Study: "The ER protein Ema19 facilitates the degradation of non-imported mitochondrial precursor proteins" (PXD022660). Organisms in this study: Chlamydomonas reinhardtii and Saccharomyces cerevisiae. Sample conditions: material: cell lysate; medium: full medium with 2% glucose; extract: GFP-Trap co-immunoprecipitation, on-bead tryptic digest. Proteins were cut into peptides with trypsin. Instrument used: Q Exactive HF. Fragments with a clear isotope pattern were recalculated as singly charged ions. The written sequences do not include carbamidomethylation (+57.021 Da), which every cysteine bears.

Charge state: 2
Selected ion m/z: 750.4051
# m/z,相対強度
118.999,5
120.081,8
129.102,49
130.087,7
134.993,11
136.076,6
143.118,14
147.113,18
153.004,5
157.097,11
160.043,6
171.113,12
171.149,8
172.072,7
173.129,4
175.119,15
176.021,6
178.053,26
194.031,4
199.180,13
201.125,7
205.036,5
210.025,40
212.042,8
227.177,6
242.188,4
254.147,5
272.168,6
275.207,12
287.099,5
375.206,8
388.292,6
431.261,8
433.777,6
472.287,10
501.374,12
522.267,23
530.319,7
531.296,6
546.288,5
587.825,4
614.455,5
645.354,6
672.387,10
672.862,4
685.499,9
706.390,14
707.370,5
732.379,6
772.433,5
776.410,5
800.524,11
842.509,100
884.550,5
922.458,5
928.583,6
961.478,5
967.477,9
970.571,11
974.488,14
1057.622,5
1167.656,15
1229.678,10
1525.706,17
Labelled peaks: 147.113 is y1 | 275.207 is y2 | 388.292 is y3 | 501.374 is y4 | 614.455 is y5 | 685.499 is y6 | 800.524 is y7 | 928.583 is y8 | 1057.622 is y9 | 1229.678 is y11 | 157.097 is b2 | 130.087 is y1-NH3 | 129.102 is a2 | 287.099 is internal NGD
Match: GVNGDEQDAILLKK (0.99)
Monoisotopic mass: 1498.7991 Da
Error: -2.3 ppm
Share of listed intensity explained: 23%
Bonds covered: 11 of 13
Source protein: N-alpha-acetyltransferase NAT5 (NAT5, Q08689)
Protein positions: 160-173
Neutral mass: 1498.796 Da
Order taken from the database: G1-V2, G4-D5